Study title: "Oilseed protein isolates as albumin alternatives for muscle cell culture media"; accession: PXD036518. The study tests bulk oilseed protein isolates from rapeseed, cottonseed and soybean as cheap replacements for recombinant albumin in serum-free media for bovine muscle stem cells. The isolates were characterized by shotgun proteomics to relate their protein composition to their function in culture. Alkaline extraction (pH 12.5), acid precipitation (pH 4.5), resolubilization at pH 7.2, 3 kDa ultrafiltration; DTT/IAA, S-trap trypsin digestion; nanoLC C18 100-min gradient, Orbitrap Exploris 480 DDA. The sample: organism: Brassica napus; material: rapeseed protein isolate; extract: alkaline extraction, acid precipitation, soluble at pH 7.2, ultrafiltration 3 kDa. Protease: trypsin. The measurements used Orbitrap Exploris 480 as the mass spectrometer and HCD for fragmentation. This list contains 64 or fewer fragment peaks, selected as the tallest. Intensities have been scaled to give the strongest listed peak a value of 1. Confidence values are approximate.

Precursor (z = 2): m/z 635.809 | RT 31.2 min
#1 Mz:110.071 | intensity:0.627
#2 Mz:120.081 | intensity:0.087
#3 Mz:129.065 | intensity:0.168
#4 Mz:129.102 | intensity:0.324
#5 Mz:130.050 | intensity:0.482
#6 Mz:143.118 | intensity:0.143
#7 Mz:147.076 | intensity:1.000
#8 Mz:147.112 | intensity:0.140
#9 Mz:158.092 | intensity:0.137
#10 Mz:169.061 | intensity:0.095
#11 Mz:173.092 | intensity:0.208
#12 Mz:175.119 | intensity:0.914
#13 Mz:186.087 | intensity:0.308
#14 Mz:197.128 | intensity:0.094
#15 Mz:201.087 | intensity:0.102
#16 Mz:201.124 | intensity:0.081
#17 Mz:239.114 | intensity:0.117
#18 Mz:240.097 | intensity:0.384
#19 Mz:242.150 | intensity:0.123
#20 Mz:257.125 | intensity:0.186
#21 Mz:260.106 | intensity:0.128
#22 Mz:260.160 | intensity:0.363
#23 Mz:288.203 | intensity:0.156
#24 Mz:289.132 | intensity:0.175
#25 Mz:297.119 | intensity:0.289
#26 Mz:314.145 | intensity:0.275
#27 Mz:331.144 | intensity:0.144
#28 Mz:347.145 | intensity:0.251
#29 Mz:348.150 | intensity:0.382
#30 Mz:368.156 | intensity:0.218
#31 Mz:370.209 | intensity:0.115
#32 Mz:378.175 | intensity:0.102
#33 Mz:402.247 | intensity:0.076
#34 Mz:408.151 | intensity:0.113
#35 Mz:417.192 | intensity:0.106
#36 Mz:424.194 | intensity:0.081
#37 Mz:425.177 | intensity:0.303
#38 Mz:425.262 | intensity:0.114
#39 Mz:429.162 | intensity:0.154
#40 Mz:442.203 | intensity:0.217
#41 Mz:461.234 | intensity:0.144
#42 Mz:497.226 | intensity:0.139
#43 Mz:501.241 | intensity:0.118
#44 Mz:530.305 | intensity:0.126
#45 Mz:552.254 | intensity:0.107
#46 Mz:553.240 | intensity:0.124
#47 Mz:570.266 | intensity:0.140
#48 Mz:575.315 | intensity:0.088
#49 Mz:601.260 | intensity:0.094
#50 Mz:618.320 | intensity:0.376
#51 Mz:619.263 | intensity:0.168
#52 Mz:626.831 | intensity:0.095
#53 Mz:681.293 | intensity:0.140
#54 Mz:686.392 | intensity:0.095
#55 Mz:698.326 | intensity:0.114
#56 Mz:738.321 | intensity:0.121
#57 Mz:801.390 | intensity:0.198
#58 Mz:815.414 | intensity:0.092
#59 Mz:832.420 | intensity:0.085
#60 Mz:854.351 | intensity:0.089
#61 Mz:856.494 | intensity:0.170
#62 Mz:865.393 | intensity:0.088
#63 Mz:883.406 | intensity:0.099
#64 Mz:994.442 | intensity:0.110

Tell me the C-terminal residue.
Glutamine, written Q.

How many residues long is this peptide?
It contains 11 residues.

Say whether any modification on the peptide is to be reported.
Nope.

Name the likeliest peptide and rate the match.
QQQGQQGQQLQ
How sure: confident
Not ruled out: none in contention

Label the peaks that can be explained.
129.065 -> y1-H2O; 130.050 -> y1-NH3; 147.076 -> y1; 239.114 -> b2-H2O; 240.097 -> b2-NH3; 242.150 -> y2-H2O; 257.125 -> b2; 260.160 -> y2; 314.145 -> internal-QQG; 368.156 -> b3-NH3; 370.209 -> y3-H2O; 424.194 -> b4-H2O; 425.177 -> b4-NH3; 442.203 -> b4; 552.254 -> b5-H2O; 553.240 -> b5-NH3; 570.266 -> b5; 681.293 -> b6-NH3; 698.326 -> b6; 738.321 -> b7-NH3; 865.393 -> b8-H2O; 883.406 -> b8; 994.442 -> b9-NH3

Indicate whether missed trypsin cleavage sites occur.
Zero missed sites.

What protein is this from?
Napin-3 (P80208, Brassica napus), residues 80 to 90 (not unique: other genes encoding it, 6).